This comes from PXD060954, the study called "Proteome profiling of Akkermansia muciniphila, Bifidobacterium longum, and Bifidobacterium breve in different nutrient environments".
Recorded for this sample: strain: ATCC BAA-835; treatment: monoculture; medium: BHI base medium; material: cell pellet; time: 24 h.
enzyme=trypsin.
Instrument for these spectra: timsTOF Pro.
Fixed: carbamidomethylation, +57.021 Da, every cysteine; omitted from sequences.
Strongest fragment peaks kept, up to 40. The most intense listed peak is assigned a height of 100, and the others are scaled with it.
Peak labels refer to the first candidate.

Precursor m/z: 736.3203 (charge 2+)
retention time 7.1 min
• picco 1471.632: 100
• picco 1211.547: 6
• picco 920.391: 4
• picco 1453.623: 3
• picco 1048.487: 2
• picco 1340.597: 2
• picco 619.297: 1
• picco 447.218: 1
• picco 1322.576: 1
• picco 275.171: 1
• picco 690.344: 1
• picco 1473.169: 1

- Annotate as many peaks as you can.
  275.171 (y3) | 447.218 (y5) | 619.297 (y7) | 690.344 (y8) | 920.391 (y10) | 1048.487 (y11) | 1211.547 (y12) | 1322.576 (y13-18) | 1340.597 (y13) | 1471.632 (parent)

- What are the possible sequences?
  #1 MEYKDDATAGN[Deamidated]GAK - fairly confident

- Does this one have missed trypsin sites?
  1: after K4.

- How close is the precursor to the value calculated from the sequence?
  The deviation from the calculated m/z of 736.3221 is -2.5 ppm.